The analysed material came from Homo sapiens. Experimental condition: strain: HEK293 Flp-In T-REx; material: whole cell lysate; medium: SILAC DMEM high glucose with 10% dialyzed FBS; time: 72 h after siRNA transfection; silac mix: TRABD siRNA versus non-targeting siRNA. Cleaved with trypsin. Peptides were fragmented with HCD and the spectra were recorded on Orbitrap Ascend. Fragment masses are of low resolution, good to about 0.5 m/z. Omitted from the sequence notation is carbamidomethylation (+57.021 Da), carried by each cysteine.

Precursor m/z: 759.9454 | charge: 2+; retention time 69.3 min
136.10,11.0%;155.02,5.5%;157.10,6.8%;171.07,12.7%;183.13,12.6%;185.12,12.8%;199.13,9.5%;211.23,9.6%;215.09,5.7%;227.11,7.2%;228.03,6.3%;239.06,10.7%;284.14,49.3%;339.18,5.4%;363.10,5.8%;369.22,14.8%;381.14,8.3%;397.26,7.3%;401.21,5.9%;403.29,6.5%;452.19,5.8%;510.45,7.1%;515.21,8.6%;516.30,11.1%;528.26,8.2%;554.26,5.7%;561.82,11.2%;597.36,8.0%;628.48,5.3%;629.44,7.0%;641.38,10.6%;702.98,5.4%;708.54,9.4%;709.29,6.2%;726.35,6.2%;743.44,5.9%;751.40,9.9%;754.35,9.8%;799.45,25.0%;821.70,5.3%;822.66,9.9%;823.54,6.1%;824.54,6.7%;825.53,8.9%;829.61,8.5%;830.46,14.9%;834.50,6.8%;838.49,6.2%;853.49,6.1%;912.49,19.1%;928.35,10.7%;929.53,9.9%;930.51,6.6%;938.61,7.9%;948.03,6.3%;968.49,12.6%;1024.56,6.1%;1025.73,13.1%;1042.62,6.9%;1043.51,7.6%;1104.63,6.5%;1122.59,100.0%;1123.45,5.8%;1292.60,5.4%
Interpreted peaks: {"y1": 155.02, "b2": 171.07, "b3": 284.14, "y3": 369.22, "b4": 397.26, "y10^2": 561.82, "y5": 597.36, "y7": 799.45, "y8": 912.49, "y9": 1025.73, "y10-H2O": 1104.63, "y10": 1122.59, "y10 M+1": 1123.45}
Peptide call: LGLIPLISDDIVDK(+8)
Estimated probability: 99%
Modified residues: a heavy SILAC label on K14; Chemical formula: C63[13C]6H119N13[15N]2O22; Monoisotopic mass: 1517.8796 Da; Intensity explained: 41%; From protein: DNA-directed RNA polymerase II subunit RPB3 (POLR2C, P19387); Residues: 68-81; Observed mass: 1517.876 Da